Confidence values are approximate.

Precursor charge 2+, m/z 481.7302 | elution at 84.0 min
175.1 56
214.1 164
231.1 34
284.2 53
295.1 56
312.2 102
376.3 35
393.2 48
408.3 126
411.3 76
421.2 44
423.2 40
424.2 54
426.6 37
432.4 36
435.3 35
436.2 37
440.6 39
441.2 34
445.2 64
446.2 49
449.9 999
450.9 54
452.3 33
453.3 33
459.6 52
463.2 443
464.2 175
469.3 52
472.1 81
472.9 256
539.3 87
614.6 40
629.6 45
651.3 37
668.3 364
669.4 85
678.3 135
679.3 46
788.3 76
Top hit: FM(+15.99)EQVHR
Certainty: 0.99
Competing matches: none close
Calculated mass: 961.4440 Da; Mass error: +1.9 ppm; Intensity explained: 31%; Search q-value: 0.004; Peptide ends: one end was not made by the enzyme
Peaks accounted for: 175.1 [y1]; 312.2 [y2]; 411.3 [y3]; 539.3 [y4]; 668.3 [y5]; 408.3 [y6(2+)]; 424.2 [b3]; 788.3 [b6]; 393.2 [y3-H2O]; 472.9 [p-H2O(2+)]; 669.4 [y5 isotope]

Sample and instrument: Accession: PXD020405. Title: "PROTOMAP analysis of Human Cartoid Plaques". Organism of origin: Homo sapiens. Experimental condition: material: carotid atherosclerotic plaque tissue; clinical group: carotid atherosclerosis; method: SDS-PAGE in-gel tryptic digest, label-free LC-MS/MS; fraction: gel band 2. Proteolytic enzyme: trypsin. Fragmentation method: CID. Fragment masses are of low resolution, good to about 0.5 m/z.